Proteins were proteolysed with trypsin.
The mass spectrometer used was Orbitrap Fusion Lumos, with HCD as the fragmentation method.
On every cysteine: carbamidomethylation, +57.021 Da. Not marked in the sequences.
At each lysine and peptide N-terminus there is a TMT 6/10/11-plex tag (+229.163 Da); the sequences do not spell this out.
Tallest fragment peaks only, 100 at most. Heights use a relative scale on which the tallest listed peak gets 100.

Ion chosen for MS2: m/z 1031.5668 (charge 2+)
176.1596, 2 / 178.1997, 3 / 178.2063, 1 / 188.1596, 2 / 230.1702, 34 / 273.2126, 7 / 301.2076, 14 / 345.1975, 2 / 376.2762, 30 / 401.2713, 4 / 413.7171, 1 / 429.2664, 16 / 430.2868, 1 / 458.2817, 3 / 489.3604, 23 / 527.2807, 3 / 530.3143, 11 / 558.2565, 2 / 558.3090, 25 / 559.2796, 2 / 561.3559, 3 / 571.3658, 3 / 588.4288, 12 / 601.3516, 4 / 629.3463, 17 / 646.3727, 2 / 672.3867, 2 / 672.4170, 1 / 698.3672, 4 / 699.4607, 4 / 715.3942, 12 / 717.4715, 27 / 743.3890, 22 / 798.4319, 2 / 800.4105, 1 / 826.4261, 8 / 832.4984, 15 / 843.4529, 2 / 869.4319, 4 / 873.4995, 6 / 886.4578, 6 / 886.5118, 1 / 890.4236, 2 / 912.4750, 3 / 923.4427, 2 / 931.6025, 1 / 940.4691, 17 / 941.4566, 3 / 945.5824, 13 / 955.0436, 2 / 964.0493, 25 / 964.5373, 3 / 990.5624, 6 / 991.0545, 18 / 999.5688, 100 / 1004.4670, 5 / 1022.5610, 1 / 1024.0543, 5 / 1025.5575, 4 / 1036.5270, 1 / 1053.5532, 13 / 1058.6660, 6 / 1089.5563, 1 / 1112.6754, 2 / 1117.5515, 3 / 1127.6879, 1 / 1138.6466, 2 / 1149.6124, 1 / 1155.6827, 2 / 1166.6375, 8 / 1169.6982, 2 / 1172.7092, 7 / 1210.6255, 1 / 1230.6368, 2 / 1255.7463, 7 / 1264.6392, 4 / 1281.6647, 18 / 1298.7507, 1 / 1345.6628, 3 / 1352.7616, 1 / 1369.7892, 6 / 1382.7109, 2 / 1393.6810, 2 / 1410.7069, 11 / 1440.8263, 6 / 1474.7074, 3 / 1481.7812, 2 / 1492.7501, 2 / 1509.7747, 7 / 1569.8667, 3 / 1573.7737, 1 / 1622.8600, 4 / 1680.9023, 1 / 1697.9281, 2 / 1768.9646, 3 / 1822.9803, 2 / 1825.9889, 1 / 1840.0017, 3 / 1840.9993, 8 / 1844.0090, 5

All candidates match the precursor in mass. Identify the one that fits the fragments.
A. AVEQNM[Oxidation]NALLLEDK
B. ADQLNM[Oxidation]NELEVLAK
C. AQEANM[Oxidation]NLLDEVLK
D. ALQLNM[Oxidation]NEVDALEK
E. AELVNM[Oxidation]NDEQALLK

C
Per candidate, the matched b and y ions number 3 for A, 3 for B, 20 for C, 2 for D and 4 for E.

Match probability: 0.99
Assigned peaks:
  999.5688 p-CH4SO++
  230.1702 intact tag
  376.2762 y1
  717.4715 y4
  558.3090 b3
  489.3604 y2
  743.3890 b5
  1281.6647 b10-CH4SO
  940.4691 b7-CH4SO
  629.3463 b4
  429.2664 b2
  832.4984 y5
  301.2076 b1
  1053.5532 b8-CH4SO
  945.5824 y6
  588.4288 y3
  715.3942 a5
  1410.7069 b11-CH4SO
  530.3143 a3
  1166.6375 b9-CH4SO
  826.4261 b6-CH4SO
  1172.7092 y8
  273.2126 a1
  1509.7747 b12-CH4SO
  1255.7463 y9-CH4SO
  1369.7892 y10-CH4SO
  1058.6660 y7
  1440.8263 y11-CH4SO
  1004.4670 b7
  699.4607 y4-H2O
  401.2713 a2
  1622.8600 b13-CH4SO
  601.3516 a4
  1569.8667 y12-CH4SO
  1345.6628 b10
  1117.5515 b8
  1474.7074 b11
  1697.9281 y13-CH4SO
  890.4236 b6
  1230.6368 b9
  1155.6827 y8-NH3
  1089.5563 a8
  1022.5610 p-H2O++
  1573.7737 b12